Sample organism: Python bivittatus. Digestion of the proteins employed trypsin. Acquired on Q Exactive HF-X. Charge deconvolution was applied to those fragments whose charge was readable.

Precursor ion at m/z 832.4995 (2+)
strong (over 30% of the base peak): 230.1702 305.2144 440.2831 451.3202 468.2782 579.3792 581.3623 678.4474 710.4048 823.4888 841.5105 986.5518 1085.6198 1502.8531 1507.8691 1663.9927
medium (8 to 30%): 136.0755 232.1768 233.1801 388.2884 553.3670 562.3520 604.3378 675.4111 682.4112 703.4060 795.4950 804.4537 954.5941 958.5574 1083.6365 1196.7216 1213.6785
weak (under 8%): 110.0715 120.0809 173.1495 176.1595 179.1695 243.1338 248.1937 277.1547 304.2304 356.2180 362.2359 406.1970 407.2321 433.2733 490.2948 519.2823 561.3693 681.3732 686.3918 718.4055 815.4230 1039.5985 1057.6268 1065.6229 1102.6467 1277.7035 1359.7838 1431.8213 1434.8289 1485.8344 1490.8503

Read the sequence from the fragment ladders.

Precursor neutral mass is 1662.984 Da (m/z 832.4995, charge state 2+).

y series from the C-terminal end, starting value H2O + H+ (19.018):
y1 451.3202: +432.3024 = K(+304.21)
y2 579.3792: +128.0590 = Q
y3 678.4474: +99.0682 = V
y4 841.5105: +163.0631 = Y
y5 954.5941: +113.0836 = L/I
y6 1083.6365: +129.0424 = E
y7 1196.7216: +113.0851 = L/I
Final y -> MH+: 467.27 = Y with the terminal +304.21

b series, read from the N-terminus, starting from a proton (1.007):
b1 468.2782: +467.2709 = Y with the terminal +304.21
b2 581.3623: +113.0841 = L/I
b3 710.4048: +129.0425 = E
b4 823.4888: +113.0840 = L/I
b5 986.5518: +163.0630 = Y
b6 1085.6198: +99.0680 = V
b7 1213.6785: +128.0587 = Q
From the final b ion to the full peptide (MH+, water subtracted): 432.30 = K(+304.21)

Spectrum assigned to (+304.21)-YIEIYVQK(+304.21) (calc. 1662.984 Da). The steps do not tell L from I, so the letters chosen there are not shown by the ladders.

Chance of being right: 99%
Fragment annotation:
imm(Y): 136.0755
int(IE): 243.1338
int(IY): 277.1547
cleaved tag: 305.2144
int(IEI): 356.2180
int(EIY): 406.1970
a1: 440.2831
y1: 451.3202
b1: 468.2782
int(IEIY): 519.2823
a2: 553.3670
y2-H2O: 561.3693
y2-NH3: 562.3520
y2: 579.3792
b2: 581.3623
y3: 678.4474
a3: 682.4112
b3: 710.4048
a4: 795.4950
b4: 823.4888
y4: 841.5105
y5: 954.5941
a5: 958.5574
b5: 986.5518
a6: 1057.6268
y6-H2O: 1065.6229
y6: 1083.6365
b6: 1085.6198
y7: 1196.7216
b7: 1213.6785
prec: 1663.9927